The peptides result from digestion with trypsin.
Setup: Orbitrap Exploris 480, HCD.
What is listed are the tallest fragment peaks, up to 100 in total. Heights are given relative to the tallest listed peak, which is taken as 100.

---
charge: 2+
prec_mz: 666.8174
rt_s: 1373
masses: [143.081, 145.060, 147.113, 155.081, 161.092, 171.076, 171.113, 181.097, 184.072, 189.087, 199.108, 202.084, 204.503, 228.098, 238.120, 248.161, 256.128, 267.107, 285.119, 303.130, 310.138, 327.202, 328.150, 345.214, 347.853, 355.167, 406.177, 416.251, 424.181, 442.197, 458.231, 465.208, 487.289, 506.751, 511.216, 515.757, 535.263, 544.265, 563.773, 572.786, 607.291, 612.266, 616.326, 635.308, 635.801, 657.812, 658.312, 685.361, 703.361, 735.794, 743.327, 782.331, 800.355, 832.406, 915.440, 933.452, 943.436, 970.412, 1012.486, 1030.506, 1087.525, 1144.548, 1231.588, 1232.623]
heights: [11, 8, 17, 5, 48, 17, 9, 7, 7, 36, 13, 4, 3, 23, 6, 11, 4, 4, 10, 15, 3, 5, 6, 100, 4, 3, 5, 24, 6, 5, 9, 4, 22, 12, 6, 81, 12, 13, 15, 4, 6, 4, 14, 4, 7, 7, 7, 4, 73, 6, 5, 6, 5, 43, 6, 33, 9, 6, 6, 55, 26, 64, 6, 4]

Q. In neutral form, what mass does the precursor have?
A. Applying (m/z − 1.00728) × 2 yields 1331.620 Da.

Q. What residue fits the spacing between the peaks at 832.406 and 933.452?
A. The spacing comes out at 101.046. That corresponds to threonine (T), residue mass 101.048.

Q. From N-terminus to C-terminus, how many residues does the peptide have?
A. 14 amino acid residues.

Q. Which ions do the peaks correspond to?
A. int. AA at 143.081, int. SG at 145.060, y1 at 147.113, int. GP at 155.081, a2 at 161.092, b2-H2O at 171.076, int. PT-CO at 171.113, int. PT-H2O at 181.097, int. SGG-H2O at 184.072, b2 at 189.087, int. PT at 199.108, int. SGG at 202.084, b3-H2O at 228.098, int. GPT-H2O at 238.120, y2 at 248.161, int. GPT at 256.128, b4-H2O at 285.119, b4 at 303.130, int. PTE-H2O at 310.138, y3-H2O at 327.202, int. PTE at 328.150, y3 at 345.214, y4 at 416.251, y5 at 487.289, y10-H2O^2 at 506.751, y10^2 at 515.757, y11-H2O^2 at 535.263, y11^2 at 544.265, y12-H2O^2 at 563.773, y13-H2O^2 at 607.291, b7-H2O at 612.266, y6 at 616.326, p-H2O^2 at 657.812, p-NH3^2 at 658.312, y7 at 703.361, y8 at 832.406, y9-H2O at 915.440, y9 at 933.452, b11-H2O at 970.412, y10-H2O at 1012.486, y10 at 1030.506, y11 at 1087.525, y12 at 1144.548, y13 at 1231.588

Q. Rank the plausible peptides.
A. TSGGPTESEAAPTK
Conf.: confident

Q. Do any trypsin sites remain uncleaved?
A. There are none.

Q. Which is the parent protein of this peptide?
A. Histone H2A (RvY_15450-1, A0A1D1VUZ4, Ramazzottius varieornatus), residues 120 to 133.

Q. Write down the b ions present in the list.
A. b2 and b4.

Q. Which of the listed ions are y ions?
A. y1, y2, y3, y4, y5, y6, y7, y8, y9, y10, y11, y12 and y13.